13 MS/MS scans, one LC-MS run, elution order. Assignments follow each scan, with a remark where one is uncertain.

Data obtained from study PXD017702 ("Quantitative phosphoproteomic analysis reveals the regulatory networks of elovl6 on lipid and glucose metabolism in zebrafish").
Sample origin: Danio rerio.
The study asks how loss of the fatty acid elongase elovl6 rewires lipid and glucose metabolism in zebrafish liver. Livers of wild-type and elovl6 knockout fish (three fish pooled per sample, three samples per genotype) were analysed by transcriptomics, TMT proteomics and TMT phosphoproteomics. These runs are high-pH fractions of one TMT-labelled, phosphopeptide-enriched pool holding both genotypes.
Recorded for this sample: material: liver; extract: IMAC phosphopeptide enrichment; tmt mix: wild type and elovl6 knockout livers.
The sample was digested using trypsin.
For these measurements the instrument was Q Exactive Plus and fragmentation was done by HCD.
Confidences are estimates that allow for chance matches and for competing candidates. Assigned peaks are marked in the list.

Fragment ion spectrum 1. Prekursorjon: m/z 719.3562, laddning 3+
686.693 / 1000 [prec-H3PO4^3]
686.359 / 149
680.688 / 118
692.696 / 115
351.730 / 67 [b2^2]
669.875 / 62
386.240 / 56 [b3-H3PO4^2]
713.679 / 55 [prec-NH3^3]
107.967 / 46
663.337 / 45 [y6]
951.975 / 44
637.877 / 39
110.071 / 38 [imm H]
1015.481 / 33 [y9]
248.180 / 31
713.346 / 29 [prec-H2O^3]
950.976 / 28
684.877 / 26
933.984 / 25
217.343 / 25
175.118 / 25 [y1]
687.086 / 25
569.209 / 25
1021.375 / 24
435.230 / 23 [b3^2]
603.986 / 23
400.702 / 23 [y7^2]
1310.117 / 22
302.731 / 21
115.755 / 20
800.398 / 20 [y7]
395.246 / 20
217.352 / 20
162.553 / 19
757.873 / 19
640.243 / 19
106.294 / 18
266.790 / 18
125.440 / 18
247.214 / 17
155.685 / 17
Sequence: [TMT6plex]-K[TMT6plex]DS[Phospho]QGSSQHSVSSQR
Estimated confidence: 70%
Not ruled out: [TMT6plex]-K[TMT6plex]DSQGS[Phospho]SQHSVSSQR [20%]

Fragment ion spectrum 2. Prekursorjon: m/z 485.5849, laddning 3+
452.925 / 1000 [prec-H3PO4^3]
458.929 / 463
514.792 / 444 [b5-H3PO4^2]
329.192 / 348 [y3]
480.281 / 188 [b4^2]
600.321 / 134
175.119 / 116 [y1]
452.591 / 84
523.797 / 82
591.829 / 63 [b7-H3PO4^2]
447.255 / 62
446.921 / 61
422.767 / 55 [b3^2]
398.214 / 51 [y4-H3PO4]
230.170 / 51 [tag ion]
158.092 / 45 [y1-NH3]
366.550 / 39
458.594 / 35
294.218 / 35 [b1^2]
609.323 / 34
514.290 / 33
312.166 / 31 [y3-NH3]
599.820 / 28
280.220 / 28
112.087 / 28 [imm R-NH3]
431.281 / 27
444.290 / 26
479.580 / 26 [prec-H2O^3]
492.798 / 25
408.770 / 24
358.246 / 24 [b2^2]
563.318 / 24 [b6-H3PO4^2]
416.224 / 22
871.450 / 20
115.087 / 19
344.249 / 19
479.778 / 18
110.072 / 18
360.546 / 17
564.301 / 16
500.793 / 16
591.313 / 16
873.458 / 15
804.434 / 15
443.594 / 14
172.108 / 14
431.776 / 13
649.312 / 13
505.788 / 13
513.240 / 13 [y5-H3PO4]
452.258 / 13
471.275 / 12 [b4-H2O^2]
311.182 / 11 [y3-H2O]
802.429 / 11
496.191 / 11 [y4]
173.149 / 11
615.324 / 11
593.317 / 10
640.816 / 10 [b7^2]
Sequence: [TMT6plex]-K[TMT6plex]QEDS[Phospho]PGR
Estimated confidence: 99%

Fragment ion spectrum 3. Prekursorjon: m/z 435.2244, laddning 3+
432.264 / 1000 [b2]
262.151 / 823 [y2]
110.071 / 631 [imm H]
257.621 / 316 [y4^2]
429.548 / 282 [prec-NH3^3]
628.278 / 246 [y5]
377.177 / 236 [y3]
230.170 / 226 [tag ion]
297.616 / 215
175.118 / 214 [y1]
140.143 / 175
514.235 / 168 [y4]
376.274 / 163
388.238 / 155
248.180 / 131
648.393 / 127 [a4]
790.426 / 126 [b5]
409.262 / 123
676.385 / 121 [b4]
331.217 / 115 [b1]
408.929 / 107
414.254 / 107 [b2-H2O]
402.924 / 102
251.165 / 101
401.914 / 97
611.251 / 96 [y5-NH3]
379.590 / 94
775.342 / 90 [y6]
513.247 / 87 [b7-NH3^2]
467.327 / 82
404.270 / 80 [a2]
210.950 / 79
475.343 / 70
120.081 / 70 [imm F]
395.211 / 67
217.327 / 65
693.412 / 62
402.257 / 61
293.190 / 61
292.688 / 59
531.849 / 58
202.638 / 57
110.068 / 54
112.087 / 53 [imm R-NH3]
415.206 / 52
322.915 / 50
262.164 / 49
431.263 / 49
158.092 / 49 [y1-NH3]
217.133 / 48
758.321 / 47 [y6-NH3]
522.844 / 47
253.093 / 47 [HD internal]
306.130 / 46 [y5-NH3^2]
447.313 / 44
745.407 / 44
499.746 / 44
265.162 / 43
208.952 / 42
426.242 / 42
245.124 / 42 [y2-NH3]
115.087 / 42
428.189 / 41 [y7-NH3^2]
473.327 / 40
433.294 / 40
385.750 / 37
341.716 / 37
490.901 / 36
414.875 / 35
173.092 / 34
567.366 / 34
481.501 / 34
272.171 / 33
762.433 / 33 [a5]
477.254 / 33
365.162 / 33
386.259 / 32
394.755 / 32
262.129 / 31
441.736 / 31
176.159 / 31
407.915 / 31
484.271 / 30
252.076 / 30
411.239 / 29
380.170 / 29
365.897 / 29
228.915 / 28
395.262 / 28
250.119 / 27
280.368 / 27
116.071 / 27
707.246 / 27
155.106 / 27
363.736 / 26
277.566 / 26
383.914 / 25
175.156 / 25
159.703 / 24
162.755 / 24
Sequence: [TMT6plex]-TTPFNHDSR
Estimated confidence: 99%

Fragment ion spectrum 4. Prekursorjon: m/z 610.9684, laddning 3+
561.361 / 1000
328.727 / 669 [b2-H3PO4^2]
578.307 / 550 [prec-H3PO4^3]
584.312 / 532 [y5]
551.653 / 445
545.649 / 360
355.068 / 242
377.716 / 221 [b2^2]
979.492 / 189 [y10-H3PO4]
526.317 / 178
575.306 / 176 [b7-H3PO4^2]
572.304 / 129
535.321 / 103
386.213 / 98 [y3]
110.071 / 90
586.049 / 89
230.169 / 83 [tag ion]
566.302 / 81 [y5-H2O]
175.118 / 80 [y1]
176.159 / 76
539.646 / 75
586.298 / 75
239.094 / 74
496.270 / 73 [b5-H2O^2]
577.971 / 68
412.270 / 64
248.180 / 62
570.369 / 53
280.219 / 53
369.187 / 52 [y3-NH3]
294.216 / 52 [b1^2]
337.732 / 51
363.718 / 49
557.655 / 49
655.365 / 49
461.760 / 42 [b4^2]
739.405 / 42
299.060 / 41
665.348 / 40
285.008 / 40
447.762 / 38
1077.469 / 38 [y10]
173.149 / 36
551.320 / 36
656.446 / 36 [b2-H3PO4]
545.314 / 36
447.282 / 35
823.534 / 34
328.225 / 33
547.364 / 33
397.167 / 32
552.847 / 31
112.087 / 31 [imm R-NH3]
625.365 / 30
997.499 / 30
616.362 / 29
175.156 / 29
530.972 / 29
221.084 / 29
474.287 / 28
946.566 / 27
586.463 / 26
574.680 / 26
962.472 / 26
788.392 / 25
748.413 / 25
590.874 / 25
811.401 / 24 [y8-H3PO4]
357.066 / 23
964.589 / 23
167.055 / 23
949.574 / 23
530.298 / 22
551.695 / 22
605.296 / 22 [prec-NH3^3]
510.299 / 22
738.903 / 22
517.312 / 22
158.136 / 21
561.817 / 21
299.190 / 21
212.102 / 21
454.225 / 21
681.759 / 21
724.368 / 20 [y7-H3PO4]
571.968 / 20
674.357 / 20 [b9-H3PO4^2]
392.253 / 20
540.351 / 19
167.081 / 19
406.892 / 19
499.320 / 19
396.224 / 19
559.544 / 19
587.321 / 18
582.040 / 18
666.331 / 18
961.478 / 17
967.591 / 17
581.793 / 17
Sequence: [TMT6plex]-K[TMT6plex]S[Phospho]PASAS[Phospho]PTPNR
Estimated confidence: 60%
Not ruled out: [TMT6plex]-K[TMT6plex]S[Phospho]PAS[Phospho]ASPTPNR [35%]

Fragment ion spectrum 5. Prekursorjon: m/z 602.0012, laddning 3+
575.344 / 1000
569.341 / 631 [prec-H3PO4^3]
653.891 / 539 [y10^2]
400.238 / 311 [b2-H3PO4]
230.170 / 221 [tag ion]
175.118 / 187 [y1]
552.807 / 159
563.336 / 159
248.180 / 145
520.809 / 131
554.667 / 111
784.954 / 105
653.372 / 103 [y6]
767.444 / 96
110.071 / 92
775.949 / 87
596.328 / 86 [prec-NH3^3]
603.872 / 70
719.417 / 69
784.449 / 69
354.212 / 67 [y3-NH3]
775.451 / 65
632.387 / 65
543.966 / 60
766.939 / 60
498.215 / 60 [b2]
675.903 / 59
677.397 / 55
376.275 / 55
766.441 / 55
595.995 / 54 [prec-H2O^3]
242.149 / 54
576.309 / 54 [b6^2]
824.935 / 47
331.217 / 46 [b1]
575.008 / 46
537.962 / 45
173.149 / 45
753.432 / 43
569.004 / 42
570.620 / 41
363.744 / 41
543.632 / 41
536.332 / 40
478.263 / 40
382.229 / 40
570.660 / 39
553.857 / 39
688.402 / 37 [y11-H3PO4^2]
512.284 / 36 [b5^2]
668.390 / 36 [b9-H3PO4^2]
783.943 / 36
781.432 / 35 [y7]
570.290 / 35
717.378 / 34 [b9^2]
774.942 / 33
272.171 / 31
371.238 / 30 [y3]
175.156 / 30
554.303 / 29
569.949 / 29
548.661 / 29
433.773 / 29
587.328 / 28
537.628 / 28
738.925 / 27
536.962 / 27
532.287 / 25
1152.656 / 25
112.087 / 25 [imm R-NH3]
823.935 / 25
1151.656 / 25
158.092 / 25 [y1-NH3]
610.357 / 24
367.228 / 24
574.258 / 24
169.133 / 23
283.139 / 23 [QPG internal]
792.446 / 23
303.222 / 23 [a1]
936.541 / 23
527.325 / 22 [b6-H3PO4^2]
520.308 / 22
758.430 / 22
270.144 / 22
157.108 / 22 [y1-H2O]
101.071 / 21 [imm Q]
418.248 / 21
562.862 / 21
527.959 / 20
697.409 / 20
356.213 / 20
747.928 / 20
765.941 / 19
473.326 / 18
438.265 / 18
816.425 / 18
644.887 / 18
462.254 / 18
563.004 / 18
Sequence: [TMT6plex]-TS[Phospho]PAK[TMT6plex]QPGQPVR
Estimated confidence: 99%

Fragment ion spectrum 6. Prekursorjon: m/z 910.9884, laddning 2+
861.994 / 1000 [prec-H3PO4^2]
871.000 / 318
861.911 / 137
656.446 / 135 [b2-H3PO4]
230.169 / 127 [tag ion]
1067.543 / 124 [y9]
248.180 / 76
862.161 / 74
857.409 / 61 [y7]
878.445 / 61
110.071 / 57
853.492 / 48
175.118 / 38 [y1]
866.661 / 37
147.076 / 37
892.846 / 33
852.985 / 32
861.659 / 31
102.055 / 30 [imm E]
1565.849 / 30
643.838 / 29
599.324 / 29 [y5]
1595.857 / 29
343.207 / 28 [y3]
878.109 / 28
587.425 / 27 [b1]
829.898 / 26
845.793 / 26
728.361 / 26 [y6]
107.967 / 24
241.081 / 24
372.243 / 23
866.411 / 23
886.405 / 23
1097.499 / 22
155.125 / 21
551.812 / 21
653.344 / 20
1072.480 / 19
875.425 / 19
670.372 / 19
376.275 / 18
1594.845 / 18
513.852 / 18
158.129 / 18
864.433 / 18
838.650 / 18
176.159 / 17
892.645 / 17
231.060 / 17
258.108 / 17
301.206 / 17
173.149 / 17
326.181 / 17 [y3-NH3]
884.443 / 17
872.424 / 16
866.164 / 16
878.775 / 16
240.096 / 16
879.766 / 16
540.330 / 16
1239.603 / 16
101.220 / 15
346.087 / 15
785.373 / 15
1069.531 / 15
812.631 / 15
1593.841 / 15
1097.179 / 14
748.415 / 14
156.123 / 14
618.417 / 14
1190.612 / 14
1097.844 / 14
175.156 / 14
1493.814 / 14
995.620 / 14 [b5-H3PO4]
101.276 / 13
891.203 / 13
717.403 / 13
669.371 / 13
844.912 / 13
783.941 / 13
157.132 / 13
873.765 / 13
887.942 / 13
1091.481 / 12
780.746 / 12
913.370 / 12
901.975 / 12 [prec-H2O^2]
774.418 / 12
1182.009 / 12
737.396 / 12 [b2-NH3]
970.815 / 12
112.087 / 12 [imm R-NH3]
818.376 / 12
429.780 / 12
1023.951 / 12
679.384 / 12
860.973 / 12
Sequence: [TMT6plex]-K[TMT6plex]S[Phospho]PLEEQQPAR
Estimated confidence: 99%

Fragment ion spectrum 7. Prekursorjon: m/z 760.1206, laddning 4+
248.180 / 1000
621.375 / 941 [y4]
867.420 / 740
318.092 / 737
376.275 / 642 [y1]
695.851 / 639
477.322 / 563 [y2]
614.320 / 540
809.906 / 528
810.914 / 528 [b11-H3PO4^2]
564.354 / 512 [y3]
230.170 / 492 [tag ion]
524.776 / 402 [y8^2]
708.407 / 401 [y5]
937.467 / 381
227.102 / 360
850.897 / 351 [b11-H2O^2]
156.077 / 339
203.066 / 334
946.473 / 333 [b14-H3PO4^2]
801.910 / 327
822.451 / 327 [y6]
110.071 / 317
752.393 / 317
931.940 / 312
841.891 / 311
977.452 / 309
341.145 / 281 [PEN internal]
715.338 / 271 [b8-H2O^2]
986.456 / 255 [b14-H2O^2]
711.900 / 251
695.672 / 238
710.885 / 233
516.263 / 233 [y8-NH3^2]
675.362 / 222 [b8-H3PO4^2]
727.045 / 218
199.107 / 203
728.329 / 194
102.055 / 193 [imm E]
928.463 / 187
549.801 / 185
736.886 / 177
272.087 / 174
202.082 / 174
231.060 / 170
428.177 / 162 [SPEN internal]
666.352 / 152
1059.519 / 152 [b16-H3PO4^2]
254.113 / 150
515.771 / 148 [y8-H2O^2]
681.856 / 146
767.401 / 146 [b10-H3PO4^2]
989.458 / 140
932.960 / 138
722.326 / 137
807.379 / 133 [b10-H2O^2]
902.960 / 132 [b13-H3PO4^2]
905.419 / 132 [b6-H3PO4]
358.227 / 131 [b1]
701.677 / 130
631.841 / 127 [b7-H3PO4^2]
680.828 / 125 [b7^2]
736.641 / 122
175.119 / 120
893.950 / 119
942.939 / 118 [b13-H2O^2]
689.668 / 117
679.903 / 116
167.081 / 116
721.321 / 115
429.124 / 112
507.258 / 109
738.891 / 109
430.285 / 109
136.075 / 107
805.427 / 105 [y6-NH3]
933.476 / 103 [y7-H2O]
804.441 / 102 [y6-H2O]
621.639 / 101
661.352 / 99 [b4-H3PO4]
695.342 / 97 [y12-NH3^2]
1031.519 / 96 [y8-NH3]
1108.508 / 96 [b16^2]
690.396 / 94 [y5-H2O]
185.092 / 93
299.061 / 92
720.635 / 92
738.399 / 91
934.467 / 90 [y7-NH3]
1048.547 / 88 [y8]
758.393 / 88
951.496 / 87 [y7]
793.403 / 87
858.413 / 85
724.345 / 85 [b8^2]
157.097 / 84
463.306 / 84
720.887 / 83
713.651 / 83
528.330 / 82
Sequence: [TMT6plex]-QS[Phospho]FSEDK[TMT6plex]SPSSPSSPENSGSTK[TMT6plex]
Estimated confidence: 80%
Not ruled out: [TMT6plex]-QSFS[Phospho]EDK[TMT6plex]SPSSPSSPENSGSTK[TMT6plex] [15%]

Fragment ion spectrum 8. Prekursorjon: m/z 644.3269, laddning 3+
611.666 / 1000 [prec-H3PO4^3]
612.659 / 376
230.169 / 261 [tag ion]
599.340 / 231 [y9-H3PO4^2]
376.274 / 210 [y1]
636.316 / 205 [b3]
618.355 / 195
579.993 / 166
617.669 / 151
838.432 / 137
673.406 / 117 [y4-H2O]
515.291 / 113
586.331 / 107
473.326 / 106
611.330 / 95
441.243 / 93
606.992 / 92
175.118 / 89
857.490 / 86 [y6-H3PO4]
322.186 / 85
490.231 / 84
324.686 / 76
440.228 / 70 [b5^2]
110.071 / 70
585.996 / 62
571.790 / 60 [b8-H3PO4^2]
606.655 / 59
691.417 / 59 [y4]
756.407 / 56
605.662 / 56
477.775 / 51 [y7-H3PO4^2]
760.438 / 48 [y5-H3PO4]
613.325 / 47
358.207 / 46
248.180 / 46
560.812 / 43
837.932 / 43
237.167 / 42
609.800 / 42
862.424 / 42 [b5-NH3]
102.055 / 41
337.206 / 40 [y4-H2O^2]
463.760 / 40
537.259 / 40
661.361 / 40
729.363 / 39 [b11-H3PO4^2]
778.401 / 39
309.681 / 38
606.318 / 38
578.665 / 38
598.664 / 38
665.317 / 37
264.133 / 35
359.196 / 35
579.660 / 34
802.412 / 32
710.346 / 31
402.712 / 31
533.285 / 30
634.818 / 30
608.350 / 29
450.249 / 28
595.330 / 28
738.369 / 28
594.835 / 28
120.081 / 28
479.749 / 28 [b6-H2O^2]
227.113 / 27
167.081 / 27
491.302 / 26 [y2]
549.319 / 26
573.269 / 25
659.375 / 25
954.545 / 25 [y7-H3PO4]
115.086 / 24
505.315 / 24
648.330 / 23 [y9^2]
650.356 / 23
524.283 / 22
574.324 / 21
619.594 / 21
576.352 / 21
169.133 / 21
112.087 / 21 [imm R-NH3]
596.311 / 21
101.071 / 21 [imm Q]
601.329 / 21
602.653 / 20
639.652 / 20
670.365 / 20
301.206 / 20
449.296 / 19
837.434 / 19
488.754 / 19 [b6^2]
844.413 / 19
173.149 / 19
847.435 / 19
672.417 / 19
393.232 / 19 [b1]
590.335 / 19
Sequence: [TMT6plex]-YQDSRPPS[Phospho]SLDK[TMT6plex]
Estimated confidence: 95%

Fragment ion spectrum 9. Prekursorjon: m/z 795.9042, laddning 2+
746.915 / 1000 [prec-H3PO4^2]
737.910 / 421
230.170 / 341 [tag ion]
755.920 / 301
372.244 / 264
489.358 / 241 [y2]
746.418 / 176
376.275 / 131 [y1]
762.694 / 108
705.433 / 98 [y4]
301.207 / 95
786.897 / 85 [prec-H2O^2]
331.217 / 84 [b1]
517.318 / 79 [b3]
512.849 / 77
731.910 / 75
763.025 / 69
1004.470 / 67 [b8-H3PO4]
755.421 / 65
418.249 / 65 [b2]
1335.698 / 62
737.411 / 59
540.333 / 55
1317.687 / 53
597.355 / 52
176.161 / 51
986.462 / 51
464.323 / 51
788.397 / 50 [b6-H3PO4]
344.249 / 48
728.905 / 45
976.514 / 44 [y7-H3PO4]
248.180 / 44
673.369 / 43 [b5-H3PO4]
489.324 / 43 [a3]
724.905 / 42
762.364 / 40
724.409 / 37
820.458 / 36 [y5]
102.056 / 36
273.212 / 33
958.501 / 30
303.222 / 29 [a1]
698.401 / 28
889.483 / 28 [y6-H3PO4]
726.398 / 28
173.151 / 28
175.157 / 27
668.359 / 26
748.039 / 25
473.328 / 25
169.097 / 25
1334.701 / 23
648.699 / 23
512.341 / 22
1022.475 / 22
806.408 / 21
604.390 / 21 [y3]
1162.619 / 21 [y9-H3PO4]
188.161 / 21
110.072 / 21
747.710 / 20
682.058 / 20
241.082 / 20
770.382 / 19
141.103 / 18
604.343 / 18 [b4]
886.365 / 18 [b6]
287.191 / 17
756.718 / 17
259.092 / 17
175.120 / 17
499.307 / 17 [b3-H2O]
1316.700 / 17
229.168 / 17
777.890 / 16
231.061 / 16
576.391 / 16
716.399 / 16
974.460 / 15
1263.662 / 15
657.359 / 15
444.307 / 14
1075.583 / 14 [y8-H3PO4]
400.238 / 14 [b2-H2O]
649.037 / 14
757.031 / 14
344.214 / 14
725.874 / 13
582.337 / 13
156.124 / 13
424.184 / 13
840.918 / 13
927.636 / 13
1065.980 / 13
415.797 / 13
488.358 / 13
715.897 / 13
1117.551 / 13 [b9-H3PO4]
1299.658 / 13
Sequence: [TMT6plex]-TSVSS[Phospho]DTDLK[TMT6plex]
Estimated confidence: 95%

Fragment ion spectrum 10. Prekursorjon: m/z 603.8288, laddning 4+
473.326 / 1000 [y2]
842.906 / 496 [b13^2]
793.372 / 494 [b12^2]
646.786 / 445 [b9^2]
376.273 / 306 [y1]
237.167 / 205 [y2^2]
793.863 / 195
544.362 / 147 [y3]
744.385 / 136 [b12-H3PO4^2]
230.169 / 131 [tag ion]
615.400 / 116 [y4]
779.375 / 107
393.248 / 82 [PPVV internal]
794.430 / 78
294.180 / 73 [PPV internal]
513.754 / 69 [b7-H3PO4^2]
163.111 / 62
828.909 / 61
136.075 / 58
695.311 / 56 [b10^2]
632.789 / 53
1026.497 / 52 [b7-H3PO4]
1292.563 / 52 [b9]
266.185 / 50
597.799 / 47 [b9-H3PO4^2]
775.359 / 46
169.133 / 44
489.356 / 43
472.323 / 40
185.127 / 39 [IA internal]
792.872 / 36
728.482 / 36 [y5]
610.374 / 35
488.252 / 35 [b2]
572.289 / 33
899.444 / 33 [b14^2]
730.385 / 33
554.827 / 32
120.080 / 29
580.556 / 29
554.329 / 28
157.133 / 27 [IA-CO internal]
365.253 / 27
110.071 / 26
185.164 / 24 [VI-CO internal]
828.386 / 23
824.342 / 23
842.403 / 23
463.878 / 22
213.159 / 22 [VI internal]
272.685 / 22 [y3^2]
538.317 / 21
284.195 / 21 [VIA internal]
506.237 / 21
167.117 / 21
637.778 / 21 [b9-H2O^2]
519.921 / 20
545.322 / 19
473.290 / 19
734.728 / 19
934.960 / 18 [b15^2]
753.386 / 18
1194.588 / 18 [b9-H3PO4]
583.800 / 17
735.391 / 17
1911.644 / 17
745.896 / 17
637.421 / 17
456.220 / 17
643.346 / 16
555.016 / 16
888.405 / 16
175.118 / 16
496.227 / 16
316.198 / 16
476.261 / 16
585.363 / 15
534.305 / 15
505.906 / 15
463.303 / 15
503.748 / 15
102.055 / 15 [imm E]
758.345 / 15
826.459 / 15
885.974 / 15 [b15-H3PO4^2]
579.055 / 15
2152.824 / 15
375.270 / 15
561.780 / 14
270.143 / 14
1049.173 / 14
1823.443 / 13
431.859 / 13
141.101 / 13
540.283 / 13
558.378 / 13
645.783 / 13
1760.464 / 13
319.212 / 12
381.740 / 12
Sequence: [TMT6plex]-EEPRSES[Phospho]PAPPVVIAAPK[TMT6plex]
Estimated confidence: 85%
Not ruled out: [TMT6plex]-EEPRS[Phospho]ESPAPPVVIAAPK[TMT6plex] [15%]

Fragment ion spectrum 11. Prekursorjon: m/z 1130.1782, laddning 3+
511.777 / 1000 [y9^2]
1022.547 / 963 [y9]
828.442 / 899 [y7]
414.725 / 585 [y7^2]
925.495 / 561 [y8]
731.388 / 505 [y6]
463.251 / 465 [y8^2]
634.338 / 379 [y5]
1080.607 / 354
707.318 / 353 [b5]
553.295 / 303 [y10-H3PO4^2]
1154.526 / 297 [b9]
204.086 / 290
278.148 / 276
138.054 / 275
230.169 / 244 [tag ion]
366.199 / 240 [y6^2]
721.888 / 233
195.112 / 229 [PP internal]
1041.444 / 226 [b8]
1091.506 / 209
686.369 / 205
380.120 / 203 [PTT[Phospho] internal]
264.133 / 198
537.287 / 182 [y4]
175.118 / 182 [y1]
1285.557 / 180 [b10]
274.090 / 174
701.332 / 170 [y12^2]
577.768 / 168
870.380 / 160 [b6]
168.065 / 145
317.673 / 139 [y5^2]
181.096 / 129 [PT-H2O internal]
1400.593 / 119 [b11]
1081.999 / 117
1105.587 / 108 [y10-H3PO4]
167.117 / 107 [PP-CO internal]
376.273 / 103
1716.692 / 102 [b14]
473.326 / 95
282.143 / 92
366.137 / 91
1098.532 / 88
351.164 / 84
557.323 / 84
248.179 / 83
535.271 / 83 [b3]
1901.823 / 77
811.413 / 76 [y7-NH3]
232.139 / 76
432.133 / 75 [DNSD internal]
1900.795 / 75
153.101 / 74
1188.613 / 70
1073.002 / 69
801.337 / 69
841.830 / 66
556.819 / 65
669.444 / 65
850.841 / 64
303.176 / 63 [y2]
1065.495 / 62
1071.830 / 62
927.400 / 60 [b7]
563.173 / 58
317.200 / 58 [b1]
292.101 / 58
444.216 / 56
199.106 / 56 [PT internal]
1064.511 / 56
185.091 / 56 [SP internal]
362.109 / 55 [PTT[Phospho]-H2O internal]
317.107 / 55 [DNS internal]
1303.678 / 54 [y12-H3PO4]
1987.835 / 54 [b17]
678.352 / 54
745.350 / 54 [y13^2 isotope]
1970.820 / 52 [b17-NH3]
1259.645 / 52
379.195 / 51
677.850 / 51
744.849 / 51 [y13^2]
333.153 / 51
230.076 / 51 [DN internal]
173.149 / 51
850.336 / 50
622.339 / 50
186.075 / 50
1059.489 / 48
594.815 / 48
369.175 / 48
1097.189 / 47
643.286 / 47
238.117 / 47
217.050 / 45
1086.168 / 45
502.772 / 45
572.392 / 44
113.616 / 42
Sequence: [TMT6plex]-SSMGDYGNLMDNSDLASPTT[Phospho]PPPPPPHQR
Estimated confidence: 99%

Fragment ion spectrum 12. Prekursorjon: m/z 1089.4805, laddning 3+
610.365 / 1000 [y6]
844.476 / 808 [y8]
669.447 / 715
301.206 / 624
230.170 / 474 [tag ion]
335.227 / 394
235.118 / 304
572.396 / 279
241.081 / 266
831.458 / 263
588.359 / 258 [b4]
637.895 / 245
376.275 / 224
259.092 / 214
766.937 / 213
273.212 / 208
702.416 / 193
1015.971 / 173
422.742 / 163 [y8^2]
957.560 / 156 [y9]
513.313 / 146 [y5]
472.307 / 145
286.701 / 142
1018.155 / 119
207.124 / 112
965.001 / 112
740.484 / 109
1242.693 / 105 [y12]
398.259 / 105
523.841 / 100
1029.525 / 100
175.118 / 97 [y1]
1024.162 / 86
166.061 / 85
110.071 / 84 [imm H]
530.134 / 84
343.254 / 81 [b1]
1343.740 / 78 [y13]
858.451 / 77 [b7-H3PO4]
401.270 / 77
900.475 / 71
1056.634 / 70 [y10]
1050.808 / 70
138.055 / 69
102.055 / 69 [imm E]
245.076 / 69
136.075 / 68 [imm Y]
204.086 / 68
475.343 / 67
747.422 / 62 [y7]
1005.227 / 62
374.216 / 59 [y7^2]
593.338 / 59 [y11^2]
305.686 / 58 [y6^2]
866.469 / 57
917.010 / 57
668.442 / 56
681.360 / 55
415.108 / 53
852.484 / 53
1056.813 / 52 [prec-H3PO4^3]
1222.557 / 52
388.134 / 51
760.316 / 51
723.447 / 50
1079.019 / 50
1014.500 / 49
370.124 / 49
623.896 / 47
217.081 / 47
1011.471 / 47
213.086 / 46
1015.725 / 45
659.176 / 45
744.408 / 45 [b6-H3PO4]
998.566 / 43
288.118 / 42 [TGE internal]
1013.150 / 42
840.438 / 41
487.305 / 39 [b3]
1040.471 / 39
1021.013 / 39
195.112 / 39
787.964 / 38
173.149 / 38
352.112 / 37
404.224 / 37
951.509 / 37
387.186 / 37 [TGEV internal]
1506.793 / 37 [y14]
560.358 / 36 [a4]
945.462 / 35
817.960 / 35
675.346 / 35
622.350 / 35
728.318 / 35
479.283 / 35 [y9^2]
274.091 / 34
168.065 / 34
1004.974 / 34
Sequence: [TMT6plex]-IGSTS[Phospho]SNS[Phospho]SC[Carbamidomethyl]SSSEYTGEVIPHPPGLAR
Estimated confidence: 10%
Not ruled out: [TMT6plex]-IGSTS[Phospho]SNSS[Phospho]C[Carbamidomethyl]SSSEYTGEVIPHPPGLAR [10%]; [TMT6plex]-IGSTS[Phospho]SNSSC[Carbamidomethyl]SS[Phospho]SEYTGEVIPHPPGLAR [10%]; [TMT6plex]-IGSTSS[Phospho]NSS[Phospho]C[Carbamidomethyl]SSSEYTGEVIPHPPGLAR [10%]

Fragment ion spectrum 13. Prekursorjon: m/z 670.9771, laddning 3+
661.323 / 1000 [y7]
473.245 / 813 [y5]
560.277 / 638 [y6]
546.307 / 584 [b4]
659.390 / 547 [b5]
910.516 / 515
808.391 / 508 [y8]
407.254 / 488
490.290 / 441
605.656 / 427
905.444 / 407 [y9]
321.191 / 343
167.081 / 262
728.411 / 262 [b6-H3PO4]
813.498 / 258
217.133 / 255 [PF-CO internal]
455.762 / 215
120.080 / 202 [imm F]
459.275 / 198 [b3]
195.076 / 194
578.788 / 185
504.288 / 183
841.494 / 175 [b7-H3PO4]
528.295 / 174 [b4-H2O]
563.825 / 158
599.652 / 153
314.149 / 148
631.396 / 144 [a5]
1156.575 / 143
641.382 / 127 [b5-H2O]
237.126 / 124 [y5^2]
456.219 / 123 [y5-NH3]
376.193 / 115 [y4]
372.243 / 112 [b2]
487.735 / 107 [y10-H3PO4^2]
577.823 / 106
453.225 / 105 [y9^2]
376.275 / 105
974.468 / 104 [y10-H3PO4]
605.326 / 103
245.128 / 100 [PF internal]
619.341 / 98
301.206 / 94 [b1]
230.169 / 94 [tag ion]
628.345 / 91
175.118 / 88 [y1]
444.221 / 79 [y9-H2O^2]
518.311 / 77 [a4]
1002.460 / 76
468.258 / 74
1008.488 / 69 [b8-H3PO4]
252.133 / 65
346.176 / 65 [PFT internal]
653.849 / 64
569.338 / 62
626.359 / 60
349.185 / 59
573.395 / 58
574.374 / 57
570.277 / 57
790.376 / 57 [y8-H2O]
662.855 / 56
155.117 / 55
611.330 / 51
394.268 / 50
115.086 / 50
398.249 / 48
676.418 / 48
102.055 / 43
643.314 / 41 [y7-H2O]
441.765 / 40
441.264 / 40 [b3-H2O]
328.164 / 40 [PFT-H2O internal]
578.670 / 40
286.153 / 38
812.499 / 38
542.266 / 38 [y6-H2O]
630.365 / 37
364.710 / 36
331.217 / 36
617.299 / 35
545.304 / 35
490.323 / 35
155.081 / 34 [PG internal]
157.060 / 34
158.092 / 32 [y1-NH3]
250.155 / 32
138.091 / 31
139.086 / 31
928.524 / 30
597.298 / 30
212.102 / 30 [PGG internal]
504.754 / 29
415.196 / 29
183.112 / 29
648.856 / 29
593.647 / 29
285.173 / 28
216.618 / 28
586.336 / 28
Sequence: [TMT6plex]-AASSLS[Phospho]LS[Phospho]PFTSPGGSR
Estimated confidence: 99%